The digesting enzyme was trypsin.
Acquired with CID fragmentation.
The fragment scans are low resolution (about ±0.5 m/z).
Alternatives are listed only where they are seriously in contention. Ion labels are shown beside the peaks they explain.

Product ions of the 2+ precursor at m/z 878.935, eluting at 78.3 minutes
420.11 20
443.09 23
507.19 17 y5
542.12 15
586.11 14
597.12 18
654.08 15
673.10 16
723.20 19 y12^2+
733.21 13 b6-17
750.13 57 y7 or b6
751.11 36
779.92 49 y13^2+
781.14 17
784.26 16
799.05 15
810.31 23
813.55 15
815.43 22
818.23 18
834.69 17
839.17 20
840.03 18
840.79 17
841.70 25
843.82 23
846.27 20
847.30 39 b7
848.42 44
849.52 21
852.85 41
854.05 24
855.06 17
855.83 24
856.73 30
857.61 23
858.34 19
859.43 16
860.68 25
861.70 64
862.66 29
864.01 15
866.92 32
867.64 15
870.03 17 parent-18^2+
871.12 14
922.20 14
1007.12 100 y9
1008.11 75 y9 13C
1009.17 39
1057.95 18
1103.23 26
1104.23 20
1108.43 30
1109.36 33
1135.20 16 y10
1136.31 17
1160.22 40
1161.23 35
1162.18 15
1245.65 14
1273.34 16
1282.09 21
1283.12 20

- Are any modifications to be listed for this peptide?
  Yes, the peptide bears carbamidomethylation on C8.

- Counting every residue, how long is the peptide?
  The peptide is 15 residues long.

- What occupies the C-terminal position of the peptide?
  R (arginine).

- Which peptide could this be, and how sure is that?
  VVLYFQPC(+57.02)GWFGAGR
Estimated probability: 99%
Competing matches: none close

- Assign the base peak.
  Peak m/z 1007.12 -> y9: the last 9 residues (PCGWFGAGR), charge 1+.

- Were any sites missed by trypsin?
  Count: 0.

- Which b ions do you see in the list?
  b7.

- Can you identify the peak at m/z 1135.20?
  You are looking at y10 at m/z 1135.20, which corresponds to the last 10 residues (QPCGWFGAGR), charge 1+.